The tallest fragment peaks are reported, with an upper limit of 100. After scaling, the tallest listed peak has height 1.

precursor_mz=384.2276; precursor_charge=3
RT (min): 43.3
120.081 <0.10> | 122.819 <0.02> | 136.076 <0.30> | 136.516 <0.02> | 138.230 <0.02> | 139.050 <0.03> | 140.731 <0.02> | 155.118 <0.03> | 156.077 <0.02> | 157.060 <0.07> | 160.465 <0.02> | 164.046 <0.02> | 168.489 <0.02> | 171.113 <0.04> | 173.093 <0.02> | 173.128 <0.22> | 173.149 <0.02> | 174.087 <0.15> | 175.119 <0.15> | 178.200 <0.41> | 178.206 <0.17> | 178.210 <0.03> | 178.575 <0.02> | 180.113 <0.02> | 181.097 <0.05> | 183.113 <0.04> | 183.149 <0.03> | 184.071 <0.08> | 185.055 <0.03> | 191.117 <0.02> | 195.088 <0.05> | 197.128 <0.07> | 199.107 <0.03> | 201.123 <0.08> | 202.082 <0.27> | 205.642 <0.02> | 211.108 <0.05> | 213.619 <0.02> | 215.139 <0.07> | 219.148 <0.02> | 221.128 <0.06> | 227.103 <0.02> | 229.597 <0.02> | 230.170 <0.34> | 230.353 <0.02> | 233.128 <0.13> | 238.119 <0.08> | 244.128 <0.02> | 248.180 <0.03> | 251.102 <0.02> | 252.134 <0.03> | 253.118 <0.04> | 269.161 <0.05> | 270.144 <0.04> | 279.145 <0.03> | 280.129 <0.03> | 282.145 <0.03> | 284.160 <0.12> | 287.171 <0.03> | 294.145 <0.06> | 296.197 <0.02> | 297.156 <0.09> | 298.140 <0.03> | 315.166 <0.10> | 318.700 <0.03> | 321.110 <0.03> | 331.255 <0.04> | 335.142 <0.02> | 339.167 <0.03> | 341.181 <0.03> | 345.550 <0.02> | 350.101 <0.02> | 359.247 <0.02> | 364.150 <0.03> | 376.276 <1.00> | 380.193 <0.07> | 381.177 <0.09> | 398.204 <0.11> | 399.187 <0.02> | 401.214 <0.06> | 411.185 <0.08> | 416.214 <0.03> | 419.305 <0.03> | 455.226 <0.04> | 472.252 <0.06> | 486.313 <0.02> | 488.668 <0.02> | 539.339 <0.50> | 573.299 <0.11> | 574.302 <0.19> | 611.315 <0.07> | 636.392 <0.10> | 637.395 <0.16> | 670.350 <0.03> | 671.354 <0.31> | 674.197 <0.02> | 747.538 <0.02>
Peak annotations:
Imm-Y	136.08
a2	174.09
b2-H2O	184.07
b2-NH3	185.06
b2	202.08
tag ion	230.17
a3	287.17
b3-H2O	297.16
b3-NH3	298.14
b3	315.17
y3++	318.70
y1-NH3	359.25
y1	376.28
b4-H2O	398.20
b4-NH3	399.19
b4	416.21
y2	539.34
y3	636.39
Possible peptides:
1. NSITVPYK(+229.16): 0.99
Molecular formula: C50[13C]4H88N11[15N]O15 | Calculated mass: 1149.6597 Da | Intensity explained: 42% | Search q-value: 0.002 | Measured neutral mass: 1149.661 Da | Order not shown by the fragments: N1-S2

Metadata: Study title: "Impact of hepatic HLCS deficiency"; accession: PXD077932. Organism: Mus musculus. Proteolysis was carried out with trypsin. Recorded with HCD fragmentation (instrument: Orbitrap Fusion Lumos).